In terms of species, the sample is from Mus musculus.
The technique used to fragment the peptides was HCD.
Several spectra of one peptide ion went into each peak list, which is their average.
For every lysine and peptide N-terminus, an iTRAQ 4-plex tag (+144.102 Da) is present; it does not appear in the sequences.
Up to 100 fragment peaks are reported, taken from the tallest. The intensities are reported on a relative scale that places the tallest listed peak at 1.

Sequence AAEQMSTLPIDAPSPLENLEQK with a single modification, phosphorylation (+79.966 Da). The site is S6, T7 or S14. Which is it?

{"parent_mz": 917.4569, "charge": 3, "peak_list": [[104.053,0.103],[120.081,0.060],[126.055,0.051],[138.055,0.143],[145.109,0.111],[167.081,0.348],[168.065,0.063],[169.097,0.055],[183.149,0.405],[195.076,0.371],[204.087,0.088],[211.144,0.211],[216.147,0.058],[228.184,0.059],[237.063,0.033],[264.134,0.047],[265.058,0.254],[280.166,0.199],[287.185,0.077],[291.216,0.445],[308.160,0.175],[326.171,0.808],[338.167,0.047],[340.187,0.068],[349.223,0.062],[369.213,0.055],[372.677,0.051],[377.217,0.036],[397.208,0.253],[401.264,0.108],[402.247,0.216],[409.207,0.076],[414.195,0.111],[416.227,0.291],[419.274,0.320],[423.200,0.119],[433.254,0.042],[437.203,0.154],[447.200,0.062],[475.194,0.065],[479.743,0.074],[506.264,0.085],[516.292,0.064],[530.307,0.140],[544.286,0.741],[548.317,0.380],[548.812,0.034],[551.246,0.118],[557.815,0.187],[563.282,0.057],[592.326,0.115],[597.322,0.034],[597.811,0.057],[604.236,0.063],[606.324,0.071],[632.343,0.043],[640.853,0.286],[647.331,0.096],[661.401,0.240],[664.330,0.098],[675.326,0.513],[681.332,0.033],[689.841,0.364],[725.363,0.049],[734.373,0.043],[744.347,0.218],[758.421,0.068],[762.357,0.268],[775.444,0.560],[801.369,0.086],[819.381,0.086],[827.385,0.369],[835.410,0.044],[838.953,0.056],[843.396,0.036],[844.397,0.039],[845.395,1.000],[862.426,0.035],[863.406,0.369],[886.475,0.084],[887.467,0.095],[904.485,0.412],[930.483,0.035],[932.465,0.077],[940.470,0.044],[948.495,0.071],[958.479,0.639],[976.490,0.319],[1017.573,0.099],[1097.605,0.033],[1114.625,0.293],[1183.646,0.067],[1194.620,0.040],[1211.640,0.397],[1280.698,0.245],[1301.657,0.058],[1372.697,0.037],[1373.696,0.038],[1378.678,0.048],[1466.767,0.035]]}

What is seen for y10++ at 689.841, b7+ at 863.406 and b8+ at 976.490 fits S14 and does not fit T7. The modification must be on S14, not on S6, to fit y10++ at 689.841, b7+ at 863.406 and b8+ at 976.490. The modification resides on S14; written in full, AAEQMSTLPIDAPS[+79.9663]PLENLEQK.

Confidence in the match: confident, 99%
Fragment annotation: 104.053 imm(M), 145.109 intact tag, 169.097 int(AP), 183.149 int(LP-CO), 211.144 int(LP), 216.147 b1+, 237.063 int(PS[+79.9663]-CO), 265.058 int(PS[+79.9663]), 287.185 b2+, 291.216 y1+, 326.171 int(PID), 340.187 int(PLE), 397.208 int(PIDA), 401.264 y2-H2O+, 402.247 y2-NH3+, 416.227 b3+, 419.274 y2+, 475.194 int(PS[+79.9663]PL), 516.292 a4+, 530.307 y3-H2O+, 544.286 b4+, 548.317 y3+, 548.812 y8-H2O++, 557.815 y8++, 592.326 y9-H3PO4++, 604.236 int(PS[+79.9663]PLE), 640.853 y10-H3PO4++, 647.331 a5+, 661.401 y4+, 675.326 b5+, 681.332 y10-NH3++, 689.841 y10++, 725.363 y11++, 734.373 a6+, 744.347 b6-H2O+, 758.421 y5-NH3+, 762.357 b6+, 775.444 y5+, 835.410 a7+, 838.953 y14-H3PO4++, 845.395 b7-H2O+, 863.406 b7+, 886.475 y6-H2O+, 887.467 y6-NH3+, 904.485 y6+, 948.495 a8+, 958.479 b8-H2O+, 976.490 b8+, 1017.573 y7+, 1097.605 y8-NH3+, 1114.625 y8+, 1183.646 y9-H3PO4+, 1280.698 y10-H3PO4+, 1301.657 b11+, 1372.697 b12+, 1373.696 b12+ iso1, 1378.678 y10+, 1466.767 y12-H3PO4+